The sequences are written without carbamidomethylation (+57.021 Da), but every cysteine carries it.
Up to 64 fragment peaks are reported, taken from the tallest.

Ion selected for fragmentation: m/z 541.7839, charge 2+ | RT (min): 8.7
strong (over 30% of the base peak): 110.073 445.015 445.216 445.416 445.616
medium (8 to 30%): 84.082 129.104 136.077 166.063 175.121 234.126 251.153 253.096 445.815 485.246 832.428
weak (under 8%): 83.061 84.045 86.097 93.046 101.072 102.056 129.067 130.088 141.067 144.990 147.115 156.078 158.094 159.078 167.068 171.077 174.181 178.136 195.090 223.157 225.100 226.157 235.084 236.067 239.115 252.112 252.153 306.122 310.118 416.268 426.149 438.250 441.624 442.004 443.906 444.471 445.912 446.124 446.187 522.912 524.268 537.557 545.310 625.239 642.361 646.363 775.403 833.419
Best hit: LHGETEQLR
Estimated probability: 99%
Modifications: none; Formula: C45H75N15O16; Calculated monoisotopic mass: 1081.5516 Da; Precursor error: +1.5 ppm; Neutral mass: 1081.553 Da; Stretches of unproven order: Q7-L8
Annotation: immonium E-H2O = 84.045, immonium L/I = 86.097, immonium Q = 101.072, immonium E = 102.056, immonium H = 110.073, y1-NH3 = 158.094, y1 = 175.121, a2 = 223.157, b2 = 251.153, y3 = 416.268, y8++ = 485.246, y4 = 545.310, y5 = 646.363, y6 = 775.403, y7 = 832.428

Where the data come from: Enzymatic digestion was performed using trypsin. Peptides were fragmented with HCD and the spectra were recorded on Q Exactive.